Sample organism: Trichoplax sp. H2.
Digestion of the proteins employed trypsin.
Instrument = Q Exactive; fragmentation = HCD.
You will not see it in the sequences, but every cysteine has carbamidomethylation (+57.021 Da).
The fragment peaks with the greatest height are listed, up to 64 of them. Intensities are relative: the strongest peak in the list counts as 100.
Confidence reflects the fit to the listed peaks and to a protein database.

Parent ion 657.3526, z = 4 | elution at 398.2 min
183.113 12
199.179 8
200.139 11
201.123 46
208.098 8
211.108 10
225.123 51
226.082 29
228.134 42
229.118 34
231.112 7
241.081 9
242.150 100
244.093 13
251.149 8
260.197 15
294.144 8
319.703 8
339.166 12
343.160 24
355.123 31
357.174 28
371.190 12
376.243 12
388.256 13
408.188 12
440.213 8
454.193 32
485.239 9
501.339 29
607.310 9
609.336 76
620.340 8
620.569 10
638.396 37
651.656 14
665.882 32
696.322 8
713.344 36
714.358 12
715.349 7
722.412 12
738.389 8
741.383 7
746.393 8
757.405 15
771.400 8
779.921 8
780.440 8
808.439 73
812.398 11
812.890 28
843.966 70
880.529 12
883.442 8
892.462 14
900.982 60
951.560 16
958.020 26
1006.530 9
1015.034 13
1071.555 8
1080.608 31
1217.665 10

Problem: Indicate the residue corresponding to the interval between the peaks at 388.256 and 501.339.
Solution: For a gap of 113.083, the match is leucine or isoleucine (L/I), with residue mass 113.084.

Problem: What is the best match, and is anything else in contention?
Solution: LQENLDLNAGDLLHEAEIHLQLK (high)

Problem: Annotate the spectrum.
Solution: 200.139 = internal NL-28; 201.123 = internal LD-28; 225.123 = b2-17; 226.082 = internal EN-18; 228.134 = internal NL; 229.118 = internal LD; 242.150 = b2; 244.093 = internal EN; 251.149 = internal LH; 260.197 = y2; 319.703 = y5^2; 339.166 = internal ENL-18; 343.160 = internal NLD; 357.174 = internal ENL; 371.190 = b3; 376.243 = y6^2; 388.256 = y3; 485.239 = b4; 501.339 = y4; 609.336 = y10^2; 638.396 = y5; 665.882 = y11^2; 696.322 = b6-17; 713.344 = b6; 722.412 = y12^2; 779.921 = y13^2; 808.439 = y14^2; 843.966 = y15^2; 880.529 = y7; 892.462 = y16-17^2; 900.982 = y16^2; 951.560 = y8; 1006.530 = y18-17^2; 1015.034 = y18^2; 1080.608 = y9; 1217.665 = y10

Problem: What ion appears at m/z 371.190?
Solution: m/z 371.190 is assigned as b3, that is, the first 3 residues (LQE), charge 1+.

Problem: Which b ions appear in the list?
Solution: b2, b3, b4 and b6.